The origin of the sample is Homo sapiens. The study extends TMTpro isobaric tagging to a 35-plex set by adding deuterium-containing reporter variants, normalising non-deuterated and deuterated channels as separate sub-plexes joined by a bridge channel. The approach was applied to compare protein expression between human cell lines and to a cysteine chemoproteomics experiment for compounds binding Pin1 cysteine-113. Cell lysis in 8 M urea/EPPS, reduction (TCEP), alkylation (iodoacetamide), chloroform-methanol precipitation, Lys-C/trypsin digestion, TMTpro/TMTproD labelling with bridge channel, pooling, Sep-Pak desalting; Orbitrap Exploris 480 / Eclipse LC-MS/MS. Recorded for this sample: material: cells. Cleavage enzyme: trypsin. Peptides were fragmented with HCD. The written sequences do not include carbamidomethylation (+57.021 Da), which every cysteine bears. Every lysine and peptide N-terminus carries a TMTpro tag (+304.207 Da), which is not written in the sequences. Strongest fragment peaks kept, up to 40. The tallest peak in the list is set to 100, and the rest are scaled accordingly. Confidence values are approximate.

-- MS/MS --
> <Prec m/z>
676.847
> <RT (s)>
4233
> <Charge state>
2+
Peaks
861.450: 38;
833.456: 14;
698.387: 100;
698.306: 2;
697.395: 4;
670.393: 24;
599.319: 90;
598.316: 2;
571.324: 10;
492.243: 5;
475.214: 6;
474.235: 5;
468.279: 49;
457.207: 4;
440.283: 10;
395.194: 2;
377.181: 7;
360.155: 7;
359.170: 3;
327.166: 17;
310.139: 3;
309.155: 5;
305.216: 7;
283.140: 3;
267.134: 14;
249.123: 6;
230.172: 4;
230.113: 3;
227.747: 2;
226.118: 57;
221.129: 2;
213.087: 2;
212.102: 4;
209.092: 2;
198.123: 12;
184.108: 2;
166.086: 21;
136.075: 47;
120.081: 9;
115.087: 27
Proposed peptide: YMVYPQTF 0.99
Theoretical neutral mass: 1351.6807 Da
Neutral mass: 1351.679 Da
Specificity: one end was not made by the enzyme
Order not fixed by the main ion series: none
Labelled peaks: y1 = 166.09; y2 = 267.13; y3 = 395.19; y4 = 492.24; b1 = 468.28; b2 = 599.32; b3 = 698.39; b4 = 861.45; y2-H2O = 249.12; y3-H2O = 377.18; y4-H2O = 474.24; y4-NH3 = 475.21; a1 = 440.28; a2 = 571.32; a3 = 670.39; a4 = 833.46; internal PQ-CO = 198.12; internal QT-H2O = 212.10; internal PQ = 226.12; internal QT = 230.11; internal PQT-H2O = 309.16; internal PQT = 327.17; Imm-F = 120.08; Imm-Y = 136.08; whole tag = 305.22